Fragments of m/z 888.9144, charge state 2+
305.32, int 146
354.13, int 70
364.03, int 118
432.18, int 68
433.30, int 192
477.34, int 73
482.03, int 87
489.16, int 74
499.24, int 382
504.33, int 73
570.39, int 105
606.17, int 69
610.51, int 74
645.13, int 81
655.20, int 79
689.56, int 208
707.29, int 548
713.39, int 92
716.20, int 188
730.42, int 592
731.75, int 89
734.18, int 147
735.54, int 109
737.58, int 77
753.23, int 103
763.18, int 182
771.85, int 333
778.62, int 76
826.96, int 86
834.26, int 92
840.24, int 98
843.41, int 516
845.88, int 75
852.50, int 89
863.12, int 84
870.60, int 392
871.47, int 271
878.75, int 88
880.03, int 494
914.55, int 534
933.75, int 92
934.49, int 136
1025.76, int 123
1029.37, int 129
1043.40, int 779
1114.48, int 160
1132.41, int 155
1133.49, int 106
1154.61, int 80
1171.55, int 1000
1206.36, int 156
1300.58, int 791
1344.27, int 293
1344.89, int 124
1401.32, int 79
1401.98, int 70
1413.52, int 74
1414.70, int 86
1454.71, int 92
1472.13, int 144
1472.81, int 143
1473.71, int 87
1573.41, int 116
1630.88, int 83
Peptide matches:
- YAELEGAEAIC[+57.0215]HGATGK	confident, 99%
Chemical formula: C75H117N21O27S; Monoisotopic mass: 1775.8148 Da; Explained intensity: 63%; Cleavages seen: 13 of 16; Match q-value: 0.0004; From protein: Argininosuccinate synthase (argG, A0A1F2PKQ5); Protein positions: 104-120; Order not fixed by the main ion series: Y1-A2, G13-A14, T15-G16
Ions assigned:
* 1171.55 = y12
* 1300.58 = y13
* 1043.40 = y10
* 730.42 = y7
* 707.29 = y14(2+)
* 914.55 = y9
* 843.41 = y8
* 880.03 = precursor-H2O(2+)
* 771.85 = y15(2+)
* 433.30 = y5
* 716.20 = b7-H2O
* 1114.48 = y11
* 734.18 = b7
* 305.32 = y3
* 1472.81 = b14
* 934.49 = b9
* 1029.37 = b10-H2O
* 364.03 = b3
* 570.39 = y6
* 1454.71 = b14-H2O
* 713.39 = y7-NH3
* 1473.71 = b14 isotope
* 1630.88 = b16
* 645.13 = b6-H2O
* 1154.61 = y12-NH3
* 1413.52 = y14
* 477.34 = b4
* 606.17 = b5

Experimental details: The study's record names Acetobacterium wieringae and Anaerotignum neopropionicum DSM 3847. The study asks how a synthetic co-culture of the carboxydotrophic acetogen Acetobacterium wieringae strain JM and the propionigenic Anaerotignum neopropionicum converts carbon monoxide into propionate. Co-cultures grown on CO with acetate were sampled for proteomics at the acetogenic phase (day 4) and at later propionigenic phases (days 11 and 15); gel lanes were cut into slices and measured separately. The protease here was trypsin. Spectra from LTQ Orbitrap, fragmentation method CID. Fragments were measured at unit resolution, so match them within 0.5 m/z.